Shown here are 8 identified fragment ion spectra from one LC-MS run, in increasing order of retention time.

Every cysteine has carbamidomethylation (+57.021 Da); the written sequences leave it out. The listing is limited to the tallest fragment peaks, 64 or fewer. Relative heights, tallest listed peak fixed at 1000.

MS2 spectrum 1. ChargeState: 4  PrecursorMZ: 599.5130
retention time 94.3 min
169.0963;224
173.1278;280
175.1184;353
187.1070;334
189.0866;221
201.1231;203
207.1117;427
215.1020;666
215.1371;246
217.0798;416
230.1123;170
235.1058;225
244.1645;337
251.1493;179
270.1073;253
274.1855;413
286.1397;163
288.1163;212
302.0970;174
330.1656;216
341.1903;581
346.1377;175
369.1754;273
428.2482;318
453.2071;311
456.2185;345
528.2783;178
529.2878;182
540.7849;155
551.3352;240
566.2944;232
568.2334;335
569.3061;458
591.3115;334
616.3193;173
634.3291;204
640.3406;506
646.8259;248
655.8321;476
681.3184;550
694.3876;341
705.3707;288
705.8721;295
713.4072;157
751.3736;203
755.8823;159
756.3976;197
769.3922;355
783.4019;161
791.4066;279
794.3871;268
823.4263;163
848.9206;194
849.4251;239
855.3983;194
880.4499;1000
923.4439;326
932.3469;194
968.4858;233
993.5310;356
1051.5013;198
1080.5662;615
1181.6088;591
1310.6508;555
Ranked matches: {"FSELYDNHWTDAM[Oxidation]EALDGHK": 0.90}
Mass error: +0.3 ppm | Measured neutral mass: 2394.023 Da | Order not shown by the fragments: F1-S2, E3-M13, G18-K20
Ions assigned: 207.1117 [a(2)], 235.1058 [b(2)], 341.1903 [y(3)], 346.1377 [b(3)-H2O], 456.2185 [y(4)], 569.3061 [y(5)], 640.3406 [y(6)], 751.3736 [y(7)-H2O], 769.3922 [y(7)]
Another precursor seems to contribute: VDATVETSLGEKYEVR/3 at m/z 599.31, with 175.1184 [y(1)], 215.1020 [b(2)], 274.1855 [y(2)], 286.1397 [b(3)], 566.2944 [y(4)], 694.3876 [y(5)], 823.4263 [y(6)], 880.4499 [y(7)], 993.5310 [y(8)], 1080.5662 [y(9)], 1181.6088 [y(10)], 1310.6508 [y(11)]

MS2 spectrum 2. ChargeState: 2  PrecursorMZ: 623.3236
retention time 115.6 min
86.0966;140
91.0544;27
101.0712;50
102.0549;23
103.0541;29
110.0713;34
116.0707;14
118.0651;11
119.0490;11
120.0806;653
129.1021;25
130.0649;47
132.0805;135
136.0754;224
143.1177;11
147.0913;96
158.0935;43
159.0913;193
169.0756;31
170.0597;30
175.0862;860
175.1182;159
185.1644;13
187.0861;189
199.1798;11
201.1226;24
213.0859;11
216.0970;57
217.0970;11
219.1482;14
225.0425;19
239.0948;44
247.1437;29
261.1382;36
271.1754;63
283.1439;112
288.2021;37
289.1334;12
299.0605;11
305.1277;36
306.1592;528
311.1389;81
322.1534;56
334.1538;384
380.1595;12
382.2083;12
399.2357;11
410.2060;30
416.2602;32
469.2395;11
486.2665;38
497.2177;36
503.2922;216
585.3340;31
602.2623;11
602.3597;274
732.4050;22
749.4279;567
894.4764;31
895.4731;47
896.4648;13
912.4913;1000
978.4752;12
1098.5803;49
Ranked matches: {"FWYFVSQLR": 0.99}
Mass error: -1.3 ppm | Taxon: Mytilus edulis | Measured neutral mass: 1244.633 Da | Order not shown by the fragments: F1-W2
Ions assigned: 86.0966 [immonium L/I], 101.0712 [immonium Q], 120.0806 [immonium F], 136.0754 [immonium Y], 158.0935 [y(1)-NH3], 159.0913 [immonium W], 175.1182 [y(1)], 216.0970 [int SQ], 219.1482 [int FV-CO], 247.1437 [int FV], 271.1754 [y(2)-NH3], 283.1439 [int YF-CO], 288.2021 [y(2)], 306.1592 [a(2)], 311.1389 [int YF], 334.1538 [b(2)], 399.2357 [y(3)-NH3], 410.2060 [int YFV], 416.2602 [y(3)], 486.2665 [y(4)-NH3], 497.2177 [b(3)], 503.2922 [y(4)], 585.3340 [y(5)-NH3], 602.3597 [y(5)], 732.4050 [y(6)-NH3], 749.4279 [y(6)], 894.4764 [y(7)-H2O], 912.4913 [y(7)]

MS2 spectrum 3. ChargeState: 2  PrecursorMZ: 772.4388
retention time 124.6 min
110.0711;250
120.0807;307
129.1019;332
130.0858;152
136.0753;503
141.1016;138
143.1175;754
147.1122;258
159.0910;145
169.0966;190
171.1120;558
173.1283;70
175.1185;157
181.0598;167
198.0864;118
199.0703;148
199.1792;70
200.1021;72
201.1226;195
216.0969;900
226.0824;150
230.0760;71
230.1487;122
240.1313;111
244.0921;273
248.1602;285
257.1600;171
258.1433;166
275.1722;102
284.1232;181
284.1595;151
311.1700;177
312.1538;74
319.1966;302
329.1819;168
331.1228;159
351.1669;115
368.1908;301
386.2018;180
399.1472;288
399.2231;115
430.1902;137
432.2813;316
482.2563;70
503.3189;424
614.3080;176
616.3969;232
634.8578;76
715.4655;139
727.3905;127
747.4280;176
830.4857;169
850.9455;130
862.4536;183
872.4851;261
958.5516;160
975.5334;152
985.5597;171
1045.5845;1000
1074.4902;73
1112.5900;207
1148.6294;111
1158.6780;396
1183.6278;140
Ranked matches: {"GLSQISQDVLALATK": 0.99}
Mass error: +0.9 ppm | Measured neutral mass: 1542.863 Da | Order not shown by the fragments: G1-L2
Ions assigned: 129.1019 [y(1)-H2O], 130.0858 [y(1)-NH3], 143.1175 [a(2)], 147.1122 [y(1)], 171.1120 [b(2)], 173.1283 [int LS-CO], 198.0864 [int SQ-H2O], 201.1226 [int LS], 216.0969 [int SQ], 230.1487 [a(3)], 240.1313 [b(3)-H2O], 244.0921 [int QD], 248.1602 [y(2)], 258.1433 [b(3)], 311.1700 [int LSQ-H2O], 319.1966 [y(3)], 329.1819 [int LSQ], 331.1228 [int SQD], 368.1908 [b(4)-H2O], 386.2018 [b(4)], 399.2231 [int DVLA], 430.1902 [int SQDV], 432.2813 [y(4)], 482.2563 [b(5)-NH3], 503.3189 [y(5)], 616.3969 [y(6)], 634.8578 [y(12)-H2O++], 715.4655 [y(7)], 830.4857 [y(8)], 958.5516 [y(9)], 1045.5845 [y(10)], 1112.5900 [b(11)], 1158.6780 [y(11)]

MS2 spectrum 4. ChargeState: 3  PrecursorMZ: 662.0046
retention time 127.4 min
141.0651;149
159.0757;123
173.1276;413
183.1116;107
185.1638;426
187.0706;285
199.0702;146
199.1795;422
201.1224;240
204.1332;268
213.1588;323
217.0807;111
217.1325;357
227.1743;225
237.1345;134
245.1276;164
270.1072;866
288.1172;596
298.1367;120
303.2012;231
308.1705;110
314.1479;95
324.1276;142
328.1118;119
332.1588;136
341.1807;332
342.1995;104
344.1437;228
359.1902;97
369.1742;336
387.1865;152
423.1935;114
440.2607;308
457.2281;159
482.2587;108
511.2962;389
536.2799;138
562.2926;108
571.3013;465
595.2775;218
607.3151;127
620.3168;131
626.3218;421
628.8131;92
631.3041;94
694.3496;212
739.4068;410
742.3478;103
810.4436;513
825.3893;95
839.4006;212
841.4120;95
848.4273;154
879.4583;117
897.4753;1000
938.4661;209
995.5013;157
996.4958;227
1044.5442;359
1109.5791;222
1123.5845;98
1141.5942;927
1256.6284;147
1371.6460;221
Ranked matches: {"ADTVLLDDPFSALDAHVGK": 0.99}
Mass error: -1.5 ppm | Taxon: Mytilus edulis | Measured neutral mass: 1982.992 Da | Order not shown by the fragments: A1-D2, G18-K19
Ions assigned: 159.0757 [a(2)], 173.1276 [int TV-CO], 183.1116 [int TV-H2O], 185.1638 [int VL-CO], 187.0706 [b(2)], 199.0702 [int DT-H2O], 199.1795 [int LL-CO], 201.1224 [int TV], 204.1332 [y(2)], 213.1588 [int VL], 217.0807 [int DT], 217.1325 [int PF-CO], 227.1743 [int LL], 237.1345 [int HV], 245.1276 [int PF], 270.1072 [b(3)-H2O], 288.1172 [b(3)], 303.2012 [y(3)], 308.1705 [int AHV], 314.1479 [int PFS-H2O], 324.1276 [int DAH], 328.1118 [int DDP], 332.1588 [int PFS], 342.1995 [int LLD], 344.1437 [int LDD], 359.1902 [a(4)], 369.1742 [b(4)-H2O], 387.1865 [b(4)], 423.1935 [int DAHV], 440.2607 [y(4)], 457.2281 [int LLDD], 482.2587 [b(5)-H2O], 511.2962 [y(5)], 562.2926 [y(11)-H2O++], 571.3013 [y(11)++], 626.3218 [y(6)], 628.8131 [y(12)++], 631.3041 [int PFSALD], 739.4068 [y(7)], 810.4436 [y(8)], 825.3893 [b(8)-H2O], 879.4583 [y(9)-H2O], 897.4753 [y(9)], 1044.5442 [y(10)], 1123.5845 [y(11)-H2O], 1141.5942 [y(11)], 1256.6284 [y(12)], 1371.6460 [y(13)]

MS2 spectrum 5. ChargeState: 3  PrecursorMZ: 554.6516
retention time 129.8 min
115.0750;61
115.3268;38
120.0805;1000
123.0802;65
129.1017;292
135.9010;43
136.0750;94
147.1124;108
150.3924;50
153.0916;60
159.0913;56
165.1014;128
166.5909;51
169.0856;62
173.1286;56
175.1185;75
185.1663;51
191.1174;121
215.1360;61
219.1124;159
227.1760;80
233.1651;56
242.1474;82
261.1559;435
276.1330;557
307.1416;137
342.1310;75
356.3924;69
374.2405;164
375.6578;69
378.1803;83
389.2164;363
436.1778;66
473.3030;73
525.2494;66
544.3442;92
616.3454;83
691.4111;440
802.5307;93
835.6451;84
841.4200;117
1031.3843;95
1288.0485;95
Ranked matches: {"FQILNNQIFAVLNK": 0.99}
Mass error: +1.7 ppm | Taxon: Mytilus edulis | Measured neutral mass: 1660.933 Da | Order not shown by the fragments: F1-Q2, L4-N5, N6-I8
Ions assigned: 120.0805 [immonium F], 129.1017 [y(1)-H2O], 147.1124 [y(1)], 191.1174 [int FA-CO], 219.1124 [int FA], 227.1760 [int IL], 242.1474 [int QI], 261.1559 [y(2)], 276.1330 [b(2)], 374.2405 [y(3)], 389.2164 [b(3)], 473.3030 [y(4)], 544.3442 [y(5)], 616.3454 [b(5)], 691.4111 [y(6)], 841.4200 [b(7)-NH3]

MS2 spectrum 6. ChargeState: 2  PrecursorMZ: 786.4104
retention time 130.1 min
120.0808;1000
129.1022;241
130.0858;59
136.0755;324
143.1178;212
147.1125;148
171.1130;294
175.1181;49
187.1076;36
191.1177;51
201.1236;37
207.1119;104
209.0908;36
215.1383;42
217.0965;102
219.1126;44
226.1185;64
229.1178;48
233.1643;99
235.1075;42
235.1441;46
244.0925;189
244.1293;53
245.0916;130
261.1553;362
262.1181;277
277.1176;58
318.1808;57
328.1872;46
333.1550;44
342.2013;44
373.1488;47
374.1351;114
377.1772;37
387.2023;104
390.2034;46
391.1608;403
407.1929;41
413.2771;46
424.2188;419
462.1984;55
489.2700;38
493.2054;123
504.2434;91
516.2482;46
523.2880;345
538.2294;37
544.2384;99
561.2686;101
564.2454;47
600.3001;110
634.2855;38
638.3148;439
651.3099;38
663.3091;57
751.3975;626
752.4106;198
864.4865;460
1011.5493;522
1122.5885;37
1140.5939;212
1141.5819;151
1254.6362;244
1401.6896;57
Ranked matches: {"VAFNEFILDVYNK": 0.99}
Mass error: +2.0 ppm | Measured neutral mass: 1570.806 Da | Order not shown by the fragments: V1-A2
Ions assigned: 120.0808 [immonium F], 129.1022 [y(1)-H2O], 130.0858 [y(1)-NH3], 136.0755 [immonium Y], 143.1178 [a(2)], 147.1125 [y(1)], 171.1130 [b(2)], 191.1177 [int AF-CO], 201.1236 [int LD-CO], 219.1126 [int AF], 229.1178 [int LD], 244.0925 [int NE], 244.1293 [y(2)-NH3], 261.1553 [y(2)], 262.1181 [int FN], 277.1176 [int EF], 318.1808 [b(3)], 328.1872 [int LDV], 333.1550 [int AFN], 342.2013 [int ILD], 373.1488 [int FNE-H2O], 390.2034 [int EFI], 391.1608 [int FNE], 407.1929 [y(3)-NH3], 424.2188 [y(3)], 462.1984 [int AFNE], 489.2700 [int FILD], 504.2434 [int NEFI], 523.2880 [y(4)], 538.2294 [int FNEF], 544.2384 [b(5)-NH3], 561.2686 [b(5)], 638.3148 [y(5)], 751.3975 [y(6)], 864.4865 [y(7)], 1011.5493 [y(8)], 1122.5885 [y(9)-H2O], 1140.5939 [y(9)], 1254.6362 [y(10)]

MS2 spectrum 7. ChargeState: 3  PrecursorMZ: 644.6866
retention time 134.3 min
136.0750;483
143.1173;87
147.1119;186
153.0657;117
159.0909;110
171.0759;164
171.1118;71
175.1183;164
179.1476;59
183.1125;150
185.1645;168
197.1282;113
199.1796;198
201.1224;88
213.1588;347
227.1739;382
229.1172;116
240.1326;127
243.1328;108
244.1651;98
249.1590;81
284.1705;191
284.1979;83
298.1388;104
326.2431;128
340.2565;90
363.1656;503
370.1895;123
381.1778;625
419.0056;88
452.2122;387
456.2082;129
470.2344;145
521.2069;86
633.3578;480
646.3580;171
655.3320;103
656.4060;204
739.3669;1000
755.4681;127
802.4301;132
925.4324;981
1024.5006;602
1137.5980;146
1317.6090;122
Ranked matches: {"[Gln->pyro-Glu]-QVSTAVLLIVGEPATADHK": 0.90}
Mass error: +0.8 ppm | Taxon: Mytilus edulis | Measured neutral mass: 1931.038 Da | Order not shown by the fragments: Q1-S3, T4-I9, G11-E12, P13-T15, A16-D17
Ions assigned: 143.1173 [int AV-CO], 147.1119 [y(1)], 171.1118 [int AV], 183.1125 [a(2)], 185.1645 [int VL-CO], 199.1796 [int LL-CO], 213.1588 [int VL], 227.1739 [int LL], 284.1705 [y(2)], 284.1979 [int AVL], 298.1388 [b(3)], 326.2431 [int VLL], 340.2565 [int LLI], 370.1895 [y(7)++], 381.1778 [b(4)-H2O], 452.2122 [b(5)-H2O], 456.2082 [int PATAD], 470.2344 [y(4)], 739.3669 [y(7)], 925.4324 [y(9)], 1024.5006 [y(10)]

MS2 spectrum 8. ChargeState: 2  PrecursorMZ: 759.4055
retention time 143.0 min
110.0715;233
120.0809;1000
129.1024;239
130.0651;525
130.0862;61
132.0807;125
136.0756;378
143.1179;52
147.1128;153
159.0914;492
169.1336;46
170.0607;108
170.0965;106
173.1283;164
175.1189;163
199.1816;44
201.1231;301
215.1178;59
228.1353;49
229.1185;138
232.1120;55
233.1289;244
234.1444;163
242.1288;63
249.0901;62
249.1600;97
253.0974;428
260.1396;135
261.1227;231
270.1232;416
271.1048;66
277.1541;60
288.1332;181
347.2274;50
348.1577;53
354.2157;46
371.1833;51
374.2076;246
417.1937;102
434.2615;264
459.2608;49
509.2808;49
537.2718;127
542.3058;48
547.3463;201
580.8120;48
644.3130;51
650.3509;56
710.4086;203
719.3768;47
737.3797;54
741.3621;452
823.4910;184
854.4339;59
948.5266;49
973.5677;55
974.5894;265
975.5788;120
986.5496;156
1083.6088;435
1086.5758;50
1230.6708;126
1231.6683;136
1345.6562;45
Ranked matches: {"WTFPYLYLSLSK": 0.99}
Mass error: -0.1 ppm | Taxon: Mytilus edulis | Measured neutral mass: 1516.796 Da | Order not shown by the fragments: W1-T2
Ions assigned: 120.0809 [immonium F], 129.1024 [y(1)-H2O], 130.0862 [y(1)-NH3], 136.0756 [immonium Y], 147.1128 [y(1)], 159.0914 [immonium W], 173.1283 [int LS-CO], 201.1231 [int LS], 233.1289 [int PY-CO], 234.1444 [y(2)], 249.1600 [int YL-CO], 260.1396 [a(2)], 261.1227 [int PY], 270.1232 [b(2)-H2O], 277.1541 [int YL], 288.1332 [b(2)], 347.2274 [y(3)], 374.2076 [int PYL], 417.1937 [b(3)-H2O], 434.2615 [y(4)], 537.2718 [int PYLY], 542.3058 [y(9)++], 547.3463 [y(5)], 650.3509 [int PYLYL], 710.4086 [y(6)], 823.4910 [y(7)], 986.5496 [y(8)], 1083.6088 [y(9)], 1230.6708 [y(10)], 1231.6683 [y(10) isotope]

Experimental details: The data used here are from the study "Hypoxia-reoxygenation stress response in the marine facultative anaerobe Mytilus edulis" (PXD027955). Sample: Mytilus edulis. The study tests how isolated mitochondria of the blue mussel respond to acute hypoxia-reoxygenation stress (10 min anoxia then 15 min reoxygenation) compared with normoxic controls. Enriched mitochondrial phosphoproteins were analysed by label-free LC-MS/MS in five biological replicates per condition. Sample conditions: material: digestive gland mitochondria; extract: phosphoprotein enrichment; treatment: normoxic control. The sample was digested using trypsin. Instrument: Q Exactive.